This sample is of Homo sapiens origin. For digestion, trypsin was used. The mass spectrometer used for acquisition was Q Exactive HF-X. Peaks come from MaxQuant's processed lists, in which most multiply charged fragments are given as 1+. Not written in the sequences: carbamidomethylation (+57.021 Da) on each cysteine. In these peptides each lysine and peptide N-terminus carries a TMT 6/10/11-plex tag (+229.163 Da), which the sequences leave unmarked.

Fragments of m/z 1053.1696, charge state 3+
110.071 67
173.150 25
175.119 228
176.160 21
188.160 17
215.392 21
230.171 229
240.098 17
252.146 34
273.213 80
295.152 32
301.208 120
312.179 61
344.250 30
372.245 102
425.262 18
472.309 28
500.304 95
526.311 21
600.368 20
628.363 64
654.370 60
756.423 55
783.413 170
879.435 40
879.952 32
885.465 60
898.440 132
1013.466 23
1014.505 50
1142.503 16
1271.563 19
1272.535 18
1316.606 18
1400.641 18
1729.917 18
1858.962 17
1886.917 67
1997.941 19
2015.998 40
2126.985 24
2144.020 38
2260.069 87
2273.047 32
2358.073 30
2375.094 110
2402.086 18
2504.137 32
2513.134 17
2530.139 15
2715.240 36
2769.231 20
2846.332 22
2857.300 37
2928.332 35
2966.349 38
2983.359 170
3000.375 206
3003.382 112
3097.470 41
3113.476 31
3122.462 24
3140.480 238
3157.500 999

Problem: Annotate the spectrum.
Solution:
y1	175.12
y2	312.18
y3	425.26
y4	526.31
y5	654.37
y6	783.41
y7	898.44
y8	1013.47
y9	1142.50
y10	1271.56
y12(2+)	879.44
y16	2273.05
y17	2402.09
y18	2530.14
y21	2857.30
b1	301.21
b2	372.25
b3	500.30
b4	628.36
b5	756.42
b6	885.47
b7	1014.51
b10	1400.64
b13	2016.00
b15	2260.07
b16	2375.09
b17	2504.14
b18(2+)	1316.61
b20	2846.33
y2-NH3	295.15
y14-H2O	1997.94
y18-NH3	2513.13
y20-NH3	2769.23
b16-NH3	2358.07
b19-H2O	2715.24
b21-NH3	2966.35
a1	273.21
a2	344.25
a3	472.31
a4	600.37
precursor	3157.50
H immonium	110.07
cleaved tag	230.17

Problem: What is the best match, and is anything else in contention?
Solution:
* AAQQQEEQEEKEEEDDEQTLHR (secure)

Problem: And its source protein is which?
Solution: Immunoglobulin-binding protein 1 (IGBP1, P78318), residues 296 to 317.